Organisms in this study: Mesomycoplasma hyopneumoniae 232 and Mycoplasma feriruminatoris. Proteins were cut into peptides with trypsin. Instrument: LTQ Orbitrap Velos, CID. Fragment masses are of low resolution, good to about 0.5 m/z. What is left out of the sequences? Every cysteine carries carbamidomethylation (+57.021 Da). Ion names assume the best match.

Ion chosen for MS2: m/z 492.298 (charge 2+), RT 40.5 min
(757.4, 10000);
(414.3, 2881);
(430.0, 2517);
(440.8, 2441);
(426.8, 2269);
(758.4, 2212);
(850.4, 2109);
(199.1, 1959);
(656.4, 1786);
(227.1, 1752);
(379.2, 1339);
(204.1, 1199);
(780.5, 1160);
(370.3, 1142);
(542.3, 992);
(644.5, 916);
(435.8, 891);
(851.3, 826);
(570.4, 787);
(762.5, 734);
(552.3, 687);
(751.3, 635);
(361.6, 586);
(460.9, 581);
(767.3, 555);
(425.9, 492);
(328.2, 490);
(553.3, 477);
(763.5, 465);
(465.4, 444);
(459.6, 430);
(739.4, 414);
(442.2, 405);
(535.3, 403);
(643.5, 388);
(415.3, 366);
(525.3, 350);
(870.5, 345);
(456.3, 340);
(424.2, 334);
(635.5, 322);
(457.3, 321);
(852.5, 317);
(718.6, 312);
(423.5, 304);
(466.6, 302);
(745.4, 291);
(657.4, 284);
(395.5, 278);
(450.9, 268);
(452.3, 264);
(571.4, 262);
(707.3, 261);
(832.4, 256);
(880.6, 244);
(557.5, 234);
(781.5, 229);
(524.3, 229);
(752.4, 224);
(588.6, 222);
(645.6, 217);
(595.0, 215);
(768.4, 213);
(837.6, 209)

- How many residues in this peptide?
  Length: 9 residues.

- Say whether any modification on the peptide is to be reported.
  No modification to report.

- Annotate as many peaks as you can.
  y7 at 757.4, y4 at 414.3, y8-H2O++ at 426.8, y7 M+1 at 758.4, a2 at 199.1, y6 at 656.4, b2 at 227.1, y7++ at 379.2, y2 at 204.1, b7 at 780.5, y7-H2O++ at 370.3, y5 at 542.3, y8++ at 435.8, b5 at 570.4, b5-H2O at 552.3, b3 at 328.2, y7-H2O at 739.4, b4 at 442.2, y4 M+1 at 415.3, y5-NH3 at 525.3, y8 at 870.5, b4-H2O at 424.2, y6 M+1 at 657.4, b5 M+1 at 571.4, b7 M+1 at 781.5, y5-H2O at 524.3, b8 at 837.6

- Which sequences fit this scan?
  * LLTNQPIGK [99%]